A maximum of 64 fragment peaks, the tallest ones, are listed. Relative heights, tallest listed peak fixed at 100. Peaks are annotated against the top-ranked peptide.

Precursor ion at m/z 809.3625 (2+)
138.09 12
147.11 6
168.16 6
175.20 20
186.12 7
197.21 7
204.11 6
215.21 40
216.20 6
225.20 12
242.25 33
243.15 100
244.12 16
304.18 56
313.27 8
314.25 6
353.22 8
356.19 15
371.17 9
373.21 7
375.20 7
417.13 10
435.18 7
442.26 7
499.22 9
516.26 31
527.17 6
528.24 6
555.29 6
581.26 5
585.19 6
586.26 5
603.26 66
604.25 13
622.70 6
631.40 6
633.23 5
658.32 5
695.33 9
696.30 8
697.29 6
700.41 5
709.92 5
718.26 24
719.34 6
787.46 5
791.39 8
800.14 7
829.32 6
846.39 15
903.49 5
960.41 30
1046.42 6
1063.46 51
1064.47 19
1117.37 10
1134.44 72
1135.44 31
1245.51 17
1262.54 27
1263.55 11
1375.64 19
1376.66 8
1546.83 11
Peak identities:
y1 +R	175.20
y2 +E	304.18
y4 +PD	516.26
y5 +S	603.26
y6 +D	718.26
y7 +Q	846.39
y8 +N	960.41
y9 +C	1063.46
y10 +A	1134.44
y11 +Q	1262.54
y12 +L	1375.64
b2 +IE	243.15
b3 +L	356.19
b5 +QA	555.29
b6 +C	658.32
y4-NH3	499.22
y5-H2O	585.19
y6-H2O	700.41
y7-NH3	829.32
y9-NH3	1046.42
y10-NH3	1117.37
y11-NH3	1245.51
b2-H2O	225.20
a2	215.21
y5 13C	604.25
y6 13C	719.34
y9 13C	1064.47
y10 13C	1135.44
y11 13C	1263.55
y12 13C	1376.66
Call: IELQACNQDSPDER
Est. probability: 0.99
Intensity explained: 73%; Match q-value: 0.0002; Precursor neutral mass: 1616.710 Da; Stretches of unproven order: I1-E2, P11-D12

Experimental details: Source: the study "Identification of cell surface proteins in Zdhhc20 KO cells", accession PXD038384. Source organism: Mus musculus. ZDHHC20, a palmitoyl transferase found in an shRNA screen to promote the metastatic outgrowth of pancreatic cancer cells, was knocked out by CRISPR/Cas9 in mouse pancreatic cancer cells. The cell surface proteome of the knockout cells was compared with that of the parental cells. Cell surface proteins biotinylated with Sulfo-NHS-SS-biotin and enriched, then digested; about 1 µg loaded on Evotips and separated on an Evosep One (15 cm column, 44 min) coupled to an Orbitrap Fusion Lumos, positive mode, with ion trap CID MS2. Experimental condition: material: pancreatic cancer cells; genotype: wild type (parental); extract: cell surface biotinylation enrichment. The sample was digested using trypsin. Acquisition details: instrument Orbitrap Fusion Lumos, fragmentation HCD. Fragments were measured at unit resolution, so match them within 0.5 m/z.